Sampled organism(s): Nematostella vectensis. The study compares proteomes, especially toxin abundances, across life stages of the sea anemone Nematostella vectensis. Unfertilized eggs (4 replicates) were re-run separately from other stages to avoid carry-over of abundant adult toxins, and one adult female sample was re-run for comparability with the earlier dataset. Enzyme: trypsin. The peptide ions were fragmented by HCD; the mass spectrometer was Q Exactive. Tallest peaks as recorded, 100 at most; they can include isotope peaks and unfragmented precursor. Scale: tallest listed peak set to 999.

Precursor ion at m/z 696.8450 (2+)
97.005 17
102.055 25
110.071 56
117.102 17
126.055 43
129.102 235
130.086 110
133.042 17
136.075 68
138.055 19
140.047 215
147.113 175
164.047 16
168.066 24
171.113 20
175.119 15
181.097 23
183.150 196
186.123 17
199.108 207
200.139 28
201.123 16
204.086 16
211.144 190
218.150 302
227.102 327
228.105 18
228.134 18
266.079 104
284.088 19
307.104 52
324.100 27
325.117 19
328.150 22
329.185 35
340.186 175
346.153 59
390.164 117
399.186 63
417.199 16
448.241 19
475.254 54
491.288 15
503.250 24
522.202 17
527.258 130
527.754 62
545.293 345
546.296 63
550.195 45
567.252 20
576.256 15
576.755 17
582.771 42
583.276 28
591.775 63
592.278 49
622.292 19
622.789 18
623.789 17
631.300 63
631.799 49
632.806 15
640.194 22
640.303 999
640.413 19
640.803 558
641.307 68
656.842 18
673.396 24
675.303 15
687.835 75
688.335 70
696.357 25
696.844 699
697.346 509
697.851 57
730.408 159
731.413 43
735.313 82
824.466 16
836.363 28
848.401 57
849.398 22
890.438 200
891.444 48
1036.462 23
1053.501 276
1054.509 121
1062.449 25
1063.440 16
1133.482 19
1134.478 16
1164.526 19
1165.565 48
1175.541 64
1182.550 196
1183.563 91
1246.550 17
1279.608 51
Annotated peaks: 147.113 y1+ +K; 218.150 y2+ +A; 448.241 y4+ +TE; 545.293 y5+ +P; 673.396 y6+ +K; 730.408 y7+ +G; 890.438 y8+ +C(cam); 1053.501 y9+ +Y; 527.258 y9++; 1182.550 y10+ +E; 591.775 y10++; 1279.608 y11+ +P; 640.303 y11++; 211.144 b2+ +LP; 340.186 b3+ +E; 503.250 b4+ +Y; 848.401 b7+ +C(cam)GK; 1175.541 b10+ +PTE; 129.102 y1-H2O+; 130.086 y1-NH3+; 200.139 y2-H2O+; 201.123 y2-NH3+; 329.185 y3-H2O+; 1164.526 y10-H2O+; 582.771 y10-H2O++; 631.300 y11-H2O++; 183.150 a2+; 475.254 a4+; 687.835 p-H2O++; 696.844 p++; 171.113 internal PT-CO; 181.097 internal PT-H2O; 186.123 internal GK; 199.108 internal PT; 227.102 internal PE; 324.100 internal YC(cam); 328.150 internal PTE; 346.153 internal C(cam)GK; 390.164 internal PEY; 399.186 internal PTEA; 550.195 internal PEYC(cam); 735.313 internal PEYC(cam)GK; 102.055 imm E; 133.042 imm C(cam); 136.075 imm Y; 228.105 internal PE isotope; 546.296 y5+ isotope; 583.276 y10-H2O++ isotope; 592.278 y10++ isotope; 631.799 y11-H2O++ isotope; 640.803 y11++ isotope; 641.307 y11++ 2nd isotope; 688.335 p-H2O++ isotope; 697.346 p++ isotope; 697.851 p++ 2nd isotope; 731.413 y7+ isotope; 849.398 b7+ isotope; 891.444 y8+ isotope; 1054.509 y9+ isotope; 1183.563 y10+ isotope
Peptide matches: {"LPEYC(cam)GKPTEAK": "99%"}
Mods: carbamidomethylation on C5 | Chemical formula: C61H97N15O20S | Monoisotopic mass: 1391.6755 Da | Precursor mass error: -0.0 ppm | Taxon: Nematostella vectensis | Order not fixed by the main ion series: T9-E10